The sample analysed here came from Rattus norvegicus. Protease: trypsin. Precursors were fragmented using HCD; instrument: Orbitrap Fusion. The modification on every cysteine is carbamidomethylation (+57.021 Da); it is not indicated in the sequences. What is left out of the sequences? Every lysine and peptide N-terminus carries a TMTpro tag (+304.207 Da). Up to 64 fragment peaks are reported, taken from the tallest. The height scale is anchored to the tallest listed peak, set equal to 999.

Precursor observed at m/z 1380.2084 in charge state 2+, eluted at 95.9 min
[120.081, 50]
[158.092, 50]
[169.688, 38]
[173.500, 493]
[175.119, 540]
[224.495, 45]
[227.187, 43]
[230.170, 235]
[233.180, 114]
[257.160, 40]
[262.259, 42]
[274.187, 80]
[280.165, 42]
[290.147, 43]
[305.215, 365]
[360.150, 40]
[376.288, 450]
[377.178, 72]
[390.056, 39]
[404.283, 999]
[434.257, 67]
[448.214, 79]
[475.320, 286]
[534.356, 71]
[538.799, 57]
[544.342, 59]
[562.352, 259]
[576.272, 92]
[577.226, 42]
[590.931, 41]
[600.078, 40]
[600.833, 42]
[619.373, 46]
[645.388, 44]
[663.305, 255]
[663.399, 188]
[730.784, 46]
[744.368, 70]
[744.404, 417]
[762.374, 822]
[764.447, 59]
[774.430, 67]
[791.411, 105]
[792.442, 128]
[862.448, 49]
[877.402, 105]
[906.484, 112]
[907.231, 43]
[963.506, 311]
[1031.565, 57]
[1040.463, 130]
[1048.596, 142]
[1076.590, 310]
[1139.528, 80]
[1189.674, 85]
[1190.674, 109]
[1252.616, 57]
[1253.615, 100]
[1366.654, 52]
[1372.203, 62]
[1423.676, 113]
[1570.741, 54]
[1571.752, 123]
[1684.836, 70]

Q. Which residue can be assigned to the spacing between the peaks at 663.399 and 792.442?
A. That is a gap of 129.043, so it matches glutamate (E) (residue mass 129.043).

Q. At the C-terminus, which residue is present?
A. Arginine, R.

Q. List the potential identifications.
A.
1. VASTENGIIFGNIVYDVSGAASDR, very strong

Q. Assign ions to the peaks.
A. 120.081 = imm F, 158.092 = y1-NH3, 175.119 = y1, 290.147 = y2, 305.215 = cleaved tag, 360.150 = y3-NH3, 376.288 = a1, 377.178 = y3, 404.283 = b1, 448.214 = y4, 475.320 = b2, 534.356 = a3, 544.342 = b3-H2O, 562.352 = b3, 576.272 = y6, 645.388 = b4-H2O, 663.305 = y7, 663.399 = b4, 744.368 = y8-H2O, 762.374 = y8, 764.447 = a5, 774.430 = b5-H2O, 792.442 = b5, 877.402 = y9, 906.484 = b6, 963.506 = b7, 1040.463 = y10, 1048.596 = a8, 1076.590 = b8, 1139.528 = y11, 1189.674 = b9, 1190.674 = b9+i, 1252.616 = y12, 1366.654 = y13, 1423.676 = y14, 1570.741 = y15

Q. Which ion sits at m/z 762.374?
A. Identity of m/z 762.374: y8 - the last 8 residues (VSGAASDR), charge 1+.